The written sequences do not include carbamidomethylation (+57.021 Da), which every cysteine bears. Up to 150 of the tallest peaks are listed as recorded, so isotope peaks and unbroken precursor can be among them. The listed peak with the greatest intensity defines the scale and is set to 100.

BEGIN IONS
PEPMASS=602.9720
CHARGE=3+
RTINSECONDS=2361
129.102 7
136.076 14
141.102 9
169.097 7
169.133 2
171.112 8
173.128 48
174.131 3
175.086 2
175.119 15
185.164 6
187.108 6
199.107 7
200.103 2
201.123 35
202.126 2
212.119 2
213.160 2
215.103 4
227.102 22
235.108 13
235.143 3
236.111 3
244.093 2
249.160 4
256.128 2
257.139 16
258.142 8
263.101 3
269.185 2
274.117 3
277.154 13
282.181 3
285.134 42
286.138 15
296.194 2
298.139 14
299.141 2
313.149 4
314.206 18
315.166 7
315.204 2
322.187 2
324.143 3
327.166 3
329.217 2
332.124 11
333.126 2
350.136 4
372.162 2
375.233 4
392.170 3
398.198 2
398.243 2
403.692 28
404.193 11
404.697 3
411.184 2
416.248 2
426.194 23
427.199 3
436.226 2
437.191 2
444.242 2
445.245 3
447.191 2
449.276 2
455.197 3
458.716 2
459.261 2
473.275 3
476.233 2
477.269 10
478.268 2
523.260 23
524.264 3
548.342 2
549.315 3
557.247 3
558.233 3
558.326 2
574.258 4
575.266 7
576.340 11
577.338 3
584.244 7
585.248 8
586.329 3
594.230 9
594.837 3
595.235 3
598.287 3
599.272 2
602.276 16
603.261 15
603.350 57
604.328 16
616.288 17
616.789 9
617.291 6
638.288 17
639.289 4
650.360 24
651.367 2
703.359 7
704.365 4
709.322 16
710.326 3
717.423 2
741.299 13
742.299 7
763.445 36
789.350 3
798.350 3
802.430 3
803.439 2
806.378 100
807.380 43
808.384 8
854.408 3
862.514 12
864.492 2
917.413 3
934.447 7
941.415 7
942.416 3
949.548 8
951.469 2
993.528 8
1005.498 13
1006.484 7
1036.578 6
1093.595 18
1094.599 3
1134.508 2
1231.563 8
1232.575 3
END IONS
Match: SLLYVPEAQPADSFNR
Probability: 99%
Alternatives: n/a
Mods: none
Elemental formula: C81H123N21O26
Calculated monoisotopic mass: 1805.8948 Da
Precursor error: -0.4 ppm
Bonds covered: 13 of 15
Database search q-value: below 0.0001
Protein: Heat shock protein 83 (NEZAVI_LOCUS5334, A0A9P0H114)
Protein positions: 378-393
Neutral mass: 1805.894 Da
Order taken from the database: S1-L2, F14-N15
Marked peaks: 136.08 imm(Y), 141.10 internal PA-CO, 169.10 internal PA, 173.13 a2, 174.13 a2 isotope, 175.12 y1, 199.11 internal PE-CO, 200.10 internal AQ, 201.12 b2, 202.13 b2 isotope, 227.10 internal PE, 235.11 internal SF, 236.11 internal SF isotope, 249.16 internal LY-CO, 277.15 internal LY, 296.19 b3-H2O, 298.14 internal PEA, 299.14 internal PEA isotope, 314.21 b3, 332.12 internal DSF-H2O, 333.13 internal DSF-H2O isotope, 350.14 internal DSF, 403.69 y7++, 404.19 y7++ isotope, 404.70 y7++ 2nd isotope, 426.19 internal PEAQ, 427.20 internal PEAQ isotope, 436.23 y3, 449.28 a4, 458.72 y8-H2O++, 459.26 b4-H2O, 473.28 internal LYVP, 477.27 b4, 478.27 b4 isotope, 523.26 y4, 524.26 y4 isotope, 548.34 a5, 558.33 b5-H2O, 576.34 b5, 577.34 b5 isotope, 616.29 y11++, 616.79 y11++ isotope, 617.29 y11++ 2nd isotope, 638.29 y5, 639.29 y5 isotope, 709.32 y6, 710.33 y6 isotope, 789.35 y7-NH3, 802.43 b7, 803.44 b7 isotope, 806.38 y7, 807.38 y7 isotope, 808.38 y7 2nd isotope, 917.41 y8-NH3, 934.45 y8, 1134.51 y10, 1231.56 y11, 1232.58 y11 isotope
Looks chimeric with: IGSSVITQVFR (2+), giving 171.11 b2, 258.14 b3, 322.19 y2, 444.24 b5, 549.32 y4, 650.36 y5, 763.45 y6, 862.51 y7, 949.55 y8, 1036.58 y9, 1093.60 y10

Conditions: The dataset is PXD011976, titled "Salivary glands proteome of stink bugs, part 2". The sample analysed here came from Nezara viridula. Recorded for this sample: material: salivary glands; sex and stage: mature female; extract: soluble protein extract, trypsin digest. Protease for the digest: trypsin. Instrument: Q Exactive Plus.